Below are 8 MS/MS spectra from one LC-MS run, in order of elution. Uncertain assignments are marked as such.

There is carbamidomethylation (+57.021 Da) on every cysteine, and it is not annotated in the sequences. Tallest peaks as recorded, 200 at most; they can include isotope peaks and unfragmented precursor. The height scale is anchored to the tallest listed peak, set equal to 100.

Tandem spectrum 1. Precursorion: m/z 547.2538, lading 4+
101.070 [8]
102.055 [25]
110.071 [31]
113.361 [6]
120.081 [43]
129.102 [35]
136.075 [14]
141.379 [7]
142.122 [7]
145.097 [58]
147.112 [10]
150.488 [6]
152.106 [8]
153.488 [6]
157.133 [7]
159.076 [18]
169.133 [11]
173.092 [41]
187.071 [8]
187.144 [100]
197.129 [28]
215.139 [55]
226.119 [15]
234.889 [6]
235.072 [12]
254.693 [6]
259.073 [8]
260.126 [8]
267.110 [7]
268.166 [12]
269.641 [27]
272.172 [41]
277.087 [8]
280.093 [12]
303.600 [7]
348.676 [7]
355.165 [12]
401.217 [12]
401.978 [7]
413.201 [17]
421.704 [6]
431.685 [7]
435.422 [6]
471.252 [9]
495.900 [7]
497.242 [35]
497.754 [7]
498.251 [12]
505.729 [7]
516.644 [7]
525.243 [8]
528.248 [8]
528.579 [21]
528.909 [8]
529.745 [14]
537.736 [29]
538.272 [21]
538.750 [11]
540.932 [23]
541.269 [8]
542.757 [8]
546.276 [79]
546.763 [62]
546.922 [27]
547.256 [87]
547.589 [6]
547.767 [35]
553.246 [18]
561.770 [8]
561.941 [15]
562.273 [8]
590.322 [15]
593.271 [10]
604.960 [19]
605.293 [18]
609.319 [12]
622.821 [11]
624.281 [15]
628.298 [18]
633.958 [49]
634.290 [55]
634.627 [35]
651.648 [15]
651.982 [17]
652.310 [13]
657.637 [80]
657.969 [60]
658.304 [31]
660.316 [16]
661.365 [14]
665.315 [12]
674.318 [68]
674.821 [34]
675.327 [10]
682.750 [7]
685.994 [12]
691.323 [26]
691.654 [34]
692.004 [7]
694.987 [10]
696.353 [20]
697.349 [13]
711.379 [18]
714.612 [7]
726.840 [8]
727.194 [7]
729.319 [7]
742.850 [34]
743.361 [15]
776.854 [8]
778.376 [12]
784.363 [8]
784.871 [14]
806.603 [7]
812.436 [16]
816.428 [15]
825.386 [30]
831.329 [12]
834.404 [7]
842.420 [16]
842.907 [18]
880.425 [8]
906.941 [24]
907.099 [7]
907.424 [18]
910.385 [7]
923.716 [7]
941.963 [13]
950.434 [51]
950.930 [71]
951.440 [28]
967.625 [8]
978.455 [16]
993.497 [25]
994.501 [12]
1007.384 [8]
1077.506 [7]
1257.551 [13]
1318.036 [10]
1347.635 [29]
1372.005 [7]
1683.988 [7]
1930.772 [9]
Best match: LTASEQ(deam)AHPQEPAESAHEPR 0.70 or LTASEQAHPQEPAESAHEPR via the M+1 peak 0.15
Organism: Homo sapiens
What each peak is, taking the likeliest candidate:
187.144 a2
950.930 y17^2
674.318 y12^2
215.139 b2
272.172 y2
497.242 y9^2
742.850 y13^2
674.821 y12^2 13C
110.071 immonium H
825.386 y7
1347.635 y12
951.440 y17^2 13C
197.129 b2-H2O
269.641 y4^2
102.055 immonium E
993.497 y9
538.272 y4
696.353 y6
907.424 y16^2
553.246 y10-NH3^2
842.907 y15^2
413.201 y7^2
994.501 y9 13C
778.376 y14^2
355.165 internal PQE
268.166 b3-H2O
665.315 y12-H2O^2
609.319 y5
401.217 y3
675.327 y12^2 13C2
593.271 internal PAESAH
101.070 immonium Q
562.273 y10^2 13C
561.770 y10^2
542.757 prec-H2O^4
260.126 internal TAS
348.676 y6^2

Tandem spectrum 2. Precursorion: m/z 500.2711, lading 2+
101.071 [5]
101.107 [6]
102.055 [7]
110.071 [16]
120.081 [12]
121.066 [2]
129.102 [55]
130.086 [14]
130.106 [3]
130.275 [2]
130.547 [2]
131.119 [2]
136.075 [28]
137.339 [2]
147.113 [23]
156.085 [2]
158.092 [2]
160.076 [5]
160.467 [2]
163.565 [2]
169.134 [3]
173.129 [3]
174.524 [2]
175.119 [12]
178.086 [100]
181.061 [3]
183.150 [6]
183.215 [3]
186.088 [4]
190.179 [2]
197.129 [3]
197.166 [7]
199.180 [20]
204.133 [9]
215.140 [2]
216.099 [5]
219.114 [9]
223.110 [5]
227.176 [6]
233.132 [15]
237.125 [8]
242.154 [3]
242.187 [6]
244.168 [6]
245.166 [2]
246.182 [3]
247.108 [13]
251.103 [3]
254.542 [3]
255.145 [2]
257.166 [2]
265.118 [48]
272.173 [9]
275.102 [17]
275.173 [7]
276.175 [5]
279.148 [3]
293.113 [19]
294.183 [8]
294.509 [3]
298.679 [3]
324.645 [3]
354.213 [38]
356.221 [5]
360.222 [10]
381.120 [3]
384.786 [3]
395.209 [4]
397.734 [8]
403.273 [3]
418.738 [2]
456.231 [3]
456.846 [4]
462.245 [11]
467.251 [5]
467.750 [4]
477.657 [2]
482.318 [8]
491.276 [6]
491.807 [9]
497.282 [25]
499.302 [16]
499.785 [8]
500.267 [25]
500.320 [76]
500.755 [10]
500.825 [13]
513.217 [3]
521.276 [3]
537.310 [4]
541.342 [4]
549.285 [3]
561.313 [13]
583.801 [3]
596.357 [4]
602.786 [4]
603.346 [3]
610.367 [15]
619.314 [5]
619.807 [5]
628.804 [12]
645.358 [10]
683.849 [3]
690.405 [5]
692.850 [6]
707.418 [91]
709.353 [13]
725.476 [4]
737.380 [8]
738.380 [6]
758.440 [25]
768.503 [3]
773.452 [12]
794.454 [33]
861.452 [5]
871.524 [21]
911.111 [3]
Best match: (ac)-YSPLHNVK 0.90
Precursor mass error: +9.1 ppm | Organism: Homo sapiens | Order not shown by the fragments: none
What each peak is:
178.086 a1
707.418 y6
129.102 y1-H2O
265.118 a2
354.213 y6^2
794.454 y7
136.075 immonium Y
497.282 y4
500.267 prec^2
147.113 y1
293.113 b2
275.102 b2-H2O
110.071 immonium H
610.367 y5
130.086 y1-NH3
561.313 internal PLHNV
462.245 internal PLHN
360.222 y3
397.734 y7^2
101.107 immonium K
130.106 y1-H2O 13C
246.182 y2

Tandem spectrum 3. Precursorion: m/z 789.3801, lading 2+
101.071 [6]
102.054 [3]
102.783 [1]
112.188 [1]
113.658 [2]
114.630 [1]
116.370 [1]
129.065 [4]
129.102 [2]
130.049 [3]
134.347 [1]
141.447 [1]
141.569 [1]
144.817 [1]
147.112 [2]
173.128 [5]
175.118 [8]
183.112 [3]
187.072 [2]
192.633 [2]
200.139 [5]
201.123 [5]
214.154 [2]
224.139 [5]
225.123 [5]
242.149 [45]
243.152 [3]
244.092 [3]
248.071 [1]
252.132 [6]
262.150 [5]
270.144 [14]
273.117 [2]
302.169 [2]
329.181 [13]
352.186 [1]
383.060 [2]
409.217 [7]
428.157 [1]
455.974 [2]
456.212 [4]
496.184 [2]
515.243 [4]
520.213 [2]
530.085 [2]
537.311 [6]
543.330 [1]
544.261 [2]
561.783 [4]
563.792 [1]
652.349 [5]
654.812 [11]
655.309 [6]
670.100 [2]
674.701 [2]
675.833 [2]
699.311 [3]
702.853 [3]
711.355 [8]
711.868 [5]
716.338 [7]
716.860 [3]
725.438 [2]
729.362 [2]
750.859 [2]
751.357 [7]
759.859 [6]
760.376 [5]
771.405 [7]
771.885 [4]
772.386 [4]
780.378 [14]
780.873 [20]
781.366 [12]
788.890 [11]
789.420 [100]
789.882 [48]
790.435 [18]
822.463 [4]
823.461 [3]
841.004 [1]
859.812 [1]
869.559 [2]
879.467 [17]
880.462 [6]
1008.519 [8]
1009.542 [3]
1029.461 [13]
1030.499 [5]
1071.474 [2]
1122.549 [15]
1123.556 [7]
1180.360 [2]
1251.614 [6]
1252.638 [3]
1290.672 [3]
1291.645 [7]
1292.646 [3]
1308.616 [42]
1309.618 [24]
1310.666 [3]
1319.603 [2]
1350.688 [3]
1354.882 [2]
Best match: (ac)-NIGENEGGIDKFSR 0.99
Precursor mass error: -1.6 ppm | Organism: Homo sapiens | Order not shown by the fragments: G8-I9
What each peak is:
242.149 a2
1308.616 y12
1309.618 y12 13C
780.873 prec-NH3^2
879.467 y8
1122.549 y10
780.378 prec-H2O^2
270.144 b2
654.812 y12^2
1008.519 y9
175.118 y1
711.355 y13^2
409.217 y3
1123.556 y10 13C
655.309 y12^2 13C
880.462 y8 13C
1251.614 y11
252.132 b2-H2O
537.311 y4
652.349 y5
262.150 y2
456.212 b4
129.065 a1
822.463 y7
561.783 y10^2
243.152 a2 13C
823.461 y7 13C
102.054 immonium E
244.092 internal EN
702.853 y13-NH3^2
187.072 internal GE

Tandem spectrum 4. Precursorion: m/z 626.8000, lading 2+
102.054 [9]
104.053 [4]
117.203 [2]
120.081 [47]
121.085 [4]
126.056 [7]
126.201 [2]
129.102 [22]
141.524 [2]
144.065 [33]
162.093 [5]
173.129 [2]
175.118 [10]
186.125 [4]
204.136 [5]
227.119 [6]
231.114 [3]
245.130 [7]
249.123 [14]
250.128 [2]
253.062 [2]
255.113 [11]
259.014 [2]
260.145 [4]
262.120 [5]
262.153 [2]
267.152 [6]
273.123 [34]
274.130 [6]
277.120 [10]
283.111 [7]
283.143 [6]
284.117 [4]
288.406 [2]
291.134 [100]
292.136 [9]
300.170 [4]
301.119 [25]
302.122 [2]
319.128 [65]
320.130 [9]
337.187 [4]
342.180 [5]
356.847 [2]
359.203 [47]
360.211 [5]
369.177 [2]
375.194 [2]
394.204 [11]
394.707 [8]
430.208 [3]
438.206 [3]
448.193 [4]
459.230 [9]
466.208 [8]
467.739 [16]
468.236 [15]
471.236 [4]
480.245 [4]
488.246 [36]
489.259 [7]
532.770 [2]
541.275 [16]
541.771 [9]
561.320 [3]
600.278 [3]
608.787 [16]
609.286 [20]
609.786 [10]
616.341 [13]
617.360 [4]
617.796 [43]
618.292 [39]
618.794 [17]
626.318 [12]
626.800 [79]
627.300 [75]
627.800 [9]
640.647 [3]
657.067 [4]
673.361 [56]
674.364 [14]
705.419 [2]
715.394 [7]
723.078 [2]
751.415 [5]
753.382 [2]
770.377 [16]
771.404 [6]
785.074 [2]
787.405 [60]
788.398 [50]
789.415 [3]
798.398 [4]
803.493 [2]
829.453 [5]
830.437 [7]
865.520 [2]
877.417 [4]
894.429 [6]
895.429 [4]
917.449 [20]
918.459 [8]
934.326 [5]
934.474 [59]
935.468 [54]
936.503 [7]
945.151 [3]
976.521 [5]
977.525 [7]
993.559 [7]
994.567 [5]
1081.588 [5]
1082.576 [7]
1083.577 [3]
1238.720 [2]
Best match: (ac)-EFFNGKEPSR 0.99
Precursor mass error: -2.4 ppm | Organism: Homo sapiens | Order not shown by the fragments: none
What each peak is:
291.134 a2
626.800 prec^2
627.300 prec^2 13C
319.128 b2
787.405 y7
934.474 y8
673.361 y6
359.203 y3
120.081 immonium F
617.796 prec-H2O^2
618.292 prec-H2O^2 13C
488.246 y4
144.065 a1
301.119 b2-H2O
917.449 y8-NH3
618.794 prec-H2O^2 13C2
467.739 y8^2
770.377 y7-NH3
541.275 y9^2
468.236 y8^2 13C
674.364 y6 13C
616.341 y5
394.204 y7^2
175.118 y1
320.130 b2 13C
292.136 a2 13C
627.800 prec^2 13C2
102.054 immonium E
459.230 y8-NH3^2
918.459 y8-NH3 13C
466.208 internal FFNG
394.707 y7^2 13C
342.180 y3-NH3
262.120 internal FN
121.085 immonium F 13C
186.125 internal GK
337.187 y6^2
438.206 a3
262.153 y2
302.122 b2-H2O 13C

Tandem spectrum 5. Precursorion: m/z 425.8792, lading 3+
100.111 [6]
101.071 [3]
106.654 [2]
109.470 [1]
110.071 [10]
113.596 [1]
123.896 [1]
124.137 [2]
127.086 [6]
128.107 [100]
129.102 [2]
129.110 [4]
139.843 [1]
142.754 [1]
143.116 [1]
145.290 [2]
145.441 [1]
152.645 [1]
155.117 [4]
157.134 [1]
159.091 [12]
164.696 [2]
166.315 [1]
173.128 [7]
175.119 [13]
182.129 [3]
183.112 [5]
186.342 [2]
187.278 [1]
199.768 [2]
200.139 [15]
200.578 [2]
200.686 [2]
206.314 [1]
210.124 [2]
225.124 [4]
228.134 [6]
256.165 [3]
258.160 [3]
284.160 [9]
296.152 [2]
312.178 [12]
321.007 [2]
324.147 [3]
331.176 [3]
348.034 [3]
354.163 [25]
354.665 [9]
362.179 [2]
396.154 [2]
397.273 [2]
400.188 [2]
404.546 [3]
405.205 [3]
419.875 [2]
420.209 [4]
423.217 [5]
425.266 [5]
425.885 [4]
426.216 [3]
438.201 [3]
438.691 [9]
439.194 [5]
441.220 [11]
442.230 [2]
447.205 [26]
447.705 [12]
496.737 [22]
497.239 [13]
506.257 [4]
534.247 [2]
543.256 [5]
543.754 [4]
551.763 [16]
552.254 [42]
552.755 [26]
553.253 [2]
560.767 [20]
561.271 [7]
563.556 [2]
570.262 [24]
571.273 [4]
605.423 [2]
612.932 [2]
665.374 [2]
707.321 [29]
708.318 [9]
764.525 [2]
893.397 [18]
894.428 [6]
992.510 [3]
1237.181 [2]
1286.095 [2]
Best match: (ac)-IQVWHEEHR 0.99
Precursor mass error: +0.1 ppm | Organism: Homo sapiens | Order not shown by the fragments: none
What each peak is:
128.107 a1
552.254 y4-H2O
707.321 y5
447.205 y6^2
354.163 y5^2
570.262 y4
496.737 y7^2
560.767 y8^2
893.397 y6
551.763 y8-H2O^2
200.139 internal QV-CO
175.119 y1
497.239 y7^2 13C
447.705 y6^2 13C
159.091 immonium W
312.178 y2
441.220 y3
110.071 immonium H
284.160 b2
438.691 y6-NH3^2
708.318 y5 13C
354.665 y5^2 13C
561.271 y8^2 13C
228.134 internal QV
423.217 internal VWH
439.194 y6-NH3^2 13C
129.110 a1 13C
256.165 a2
324.147 internal WH
438.201 y6-H2O^2
101.071 immonium Q
553.253 y4-H2O 13C
419.875 prec-H2O^3
396.154 internal HEE
296.152 internal WH-CO

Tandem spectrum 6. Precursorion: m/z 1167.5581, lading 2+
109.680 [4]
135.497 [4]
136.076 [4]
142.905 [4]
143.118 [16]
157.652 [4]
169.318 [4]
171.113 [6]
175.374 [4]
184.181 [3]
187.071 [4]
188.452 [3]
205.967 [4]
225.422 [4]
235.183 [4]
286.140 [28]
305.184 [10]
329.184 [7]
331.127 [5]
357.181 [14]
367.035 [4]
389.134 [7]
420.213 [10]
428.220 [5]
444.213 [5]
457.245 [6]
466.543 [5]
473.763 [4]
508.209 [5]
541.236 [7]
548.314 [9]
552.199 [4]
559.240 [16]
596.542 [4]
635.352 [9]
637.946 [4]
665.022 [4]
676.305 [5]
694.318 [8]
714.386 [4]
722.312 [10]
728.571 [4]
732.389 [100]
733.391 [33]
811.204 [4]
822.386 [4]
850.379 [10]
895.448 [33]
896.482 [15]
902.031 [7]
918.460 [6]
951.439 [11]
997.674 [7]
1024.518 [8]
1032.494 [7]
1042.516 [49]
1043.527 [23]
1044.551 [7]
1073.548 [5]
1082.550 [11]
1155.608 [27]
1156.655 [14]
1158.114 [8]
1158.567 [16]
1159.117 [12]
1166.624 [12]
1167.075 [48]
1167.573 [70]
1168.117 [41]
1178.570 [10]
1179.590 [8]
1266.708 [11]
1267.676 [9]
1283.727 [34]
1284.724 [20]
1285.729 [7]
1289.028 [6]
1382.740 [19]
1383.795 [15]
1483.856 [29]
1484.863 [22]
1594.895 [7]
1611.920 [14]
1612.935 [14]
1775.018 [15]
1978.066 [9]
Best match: GIDASDYQ(deam)TVQIFYPSKDGTK 0.75 or GIDASDYQTVQIFYPSKDGTK via the M+1 peak 0.20
Organism: Homo sapiens
What each peak is, taking the likeliest candidate:
732.389 y7
1167.573 prec^2
1042.516 y9
733.391 y7 13C
895.448 y8
286.140 b3
1155.608 y10
1043.527 y9 13C
1382.740 y12
559.240 b6
1158.567 prec-H2O^2
143.118 a2
357.181 b4
722.312 b7
305.184 y3
420.213 y4
635.352 y6
548.314 y5
1024.518 y9-H2O
329.184 a4
389.134 internal DASD
541.236 b6-H2O
171.113 b2
428.220 internal PSKD
444.213 b5
714.386 y7-H2O
136.076 immonium Y
187.071 internal DA

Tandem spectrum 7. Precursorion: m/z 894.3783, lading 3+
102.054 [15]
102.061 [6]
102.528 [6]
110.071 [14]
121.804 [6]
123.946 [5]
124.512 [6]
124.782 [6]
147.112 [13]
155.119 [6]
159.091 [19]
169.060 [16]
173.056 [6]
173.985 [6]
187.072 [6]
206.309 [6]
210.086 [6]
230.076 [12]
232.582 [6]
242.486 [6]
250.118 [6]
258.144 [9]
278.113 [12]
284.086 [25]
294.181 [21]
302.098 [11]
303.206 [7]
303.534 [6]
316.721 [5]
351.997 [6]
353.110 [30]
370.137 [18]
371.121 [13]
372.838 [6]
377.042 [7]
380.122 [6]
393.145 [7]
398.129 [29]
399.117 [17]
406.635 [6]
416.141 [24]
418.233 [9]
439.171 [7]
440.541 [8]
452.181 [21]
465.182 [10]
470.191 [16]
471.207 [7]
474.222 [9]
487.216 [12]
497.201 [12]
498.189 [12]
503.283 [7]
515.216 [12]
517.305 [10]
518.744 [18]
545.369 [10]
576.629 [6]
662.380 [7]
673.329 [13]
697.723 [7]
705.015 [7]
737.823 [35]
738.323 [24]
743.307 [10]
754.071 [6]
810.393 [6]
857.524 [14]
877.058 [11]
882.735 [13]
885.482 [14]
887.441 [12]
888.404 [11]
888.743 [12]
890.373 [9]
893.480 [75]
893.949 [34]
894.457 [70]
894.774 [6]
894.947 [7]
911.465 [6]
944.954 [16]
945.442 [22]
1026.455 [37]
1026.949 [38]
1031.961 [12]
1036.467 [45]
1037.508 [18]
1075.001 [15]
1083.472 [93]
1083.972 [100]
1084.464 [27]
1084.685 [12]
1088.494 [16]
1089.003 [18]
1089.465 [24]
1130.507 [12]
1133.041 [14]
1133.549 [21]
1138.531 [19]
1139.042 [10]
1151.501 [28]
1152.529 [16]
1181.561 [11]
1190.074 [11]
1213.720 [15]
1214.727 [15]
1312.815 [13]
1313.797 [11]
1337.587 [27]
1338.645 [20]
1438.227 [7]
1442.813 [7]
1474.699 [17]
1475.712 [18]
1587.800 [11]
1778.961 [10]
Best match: EGDNVNYDWIHWDPEHSYEFK via the M+1 peak 0.60 or EGDNVN(deam)YDWIHWDPEHSYEFK 0.30
Organism: Homo sapiens
What each peak is, taking the likeliest candidate:
1083.972 y16^2 13C
1083.472 y16^2
1036.467 y8
1026.949 y15^2 13C
1026.455 y15^2
737.823 y11^2
398.129 b4-H2O
1151.501 y9
1337.587 y10
284.086 b3-H2O
416.141 b4
738.323 y11^2 13C
294.181 y2
159.091 immonium W
518.744 y8^2
399.117 b4-NH3
169.060 b2-H2O
102.054 a1
110.071 immonium H
147.112 y1
673.329 y5
498.189 b5-NH3
487.216 a5
497.201 b5-H2O
515.216 b5
302.098 b3
439.171 internal HWD
187.072 b2
810.393 y6

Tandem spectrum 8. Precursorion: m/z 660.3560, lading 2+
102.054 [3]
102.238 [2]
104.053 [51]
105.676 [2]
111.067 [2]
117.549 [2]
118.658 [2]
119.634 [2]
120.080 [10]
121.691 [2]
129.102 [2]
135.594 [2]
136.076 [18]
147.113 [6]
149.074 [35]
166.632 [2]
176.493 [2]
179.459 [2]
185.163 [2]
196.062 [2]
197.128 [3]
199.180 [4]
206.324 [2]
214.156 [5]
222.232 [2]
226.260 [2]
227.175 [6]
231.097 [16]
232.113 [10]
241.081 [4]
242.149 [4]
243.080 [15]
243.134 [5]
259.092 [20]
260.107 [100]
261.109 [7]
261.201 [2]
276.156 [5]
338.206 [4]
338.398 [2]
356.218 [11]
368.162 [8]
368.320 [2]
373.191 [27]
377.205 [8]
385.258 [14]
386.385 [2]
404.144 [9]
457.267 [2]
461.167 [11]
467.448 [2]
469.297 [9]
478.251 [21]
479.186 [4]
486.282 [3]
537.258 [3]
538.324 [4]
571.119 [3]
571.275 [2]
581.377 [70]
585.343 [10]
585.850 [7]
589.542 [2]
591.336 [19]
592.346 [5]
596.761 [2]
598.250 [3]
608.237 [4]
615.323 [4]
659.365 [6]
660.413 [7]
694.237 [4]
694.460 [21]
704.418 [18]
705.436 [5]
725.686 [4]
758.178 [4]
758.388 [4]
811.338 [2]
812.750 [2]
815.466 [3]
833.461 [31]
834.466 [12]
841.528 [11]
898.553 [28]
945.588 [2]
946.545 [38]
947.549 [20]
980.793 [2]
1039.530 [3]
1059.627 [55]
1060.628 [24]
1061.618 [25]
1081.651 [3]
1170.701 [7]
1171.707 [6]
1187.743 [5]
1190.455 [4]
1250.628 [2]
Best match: MQLLEIITTEK via the M+1 peak 0.90
Organism: Homo sapiens | Order not shown by the fragments: M1-Q2
What each peak is:
260.107 b2
1059.627 y9
104.053 immonium M
946.545 y8
833.461 y7
373.191 b3
1060.628 y9 13C
478.251 y4
947.549 y8 13C
591.336 y5
704.418 y6
231.097 internal TE
243.080 b2-NH3
834.466 y7 13C
356.218 internal LLE
232.113 a2
585.343 y10-H2O^2
377.205 y3
261.109 b2 13C
147.113 y1
227.175 internal LL
214.156 internal QL-CO
276.156 y2
243.134 internal LE
199.180 internal LL-CO
242.149 internal QL
338.206 internal LLE-H2O
615.323 b5
102.054 immonium E
486.282 b4
457.267 internal EIIT
129.102 y1-H2O

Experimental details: Sample: Homo sapiens. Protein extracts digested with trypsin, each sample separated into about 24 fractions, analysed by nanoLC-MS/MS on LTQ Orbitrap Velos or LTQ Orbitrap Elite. Protease: trypsin. Fragmentation = HCD.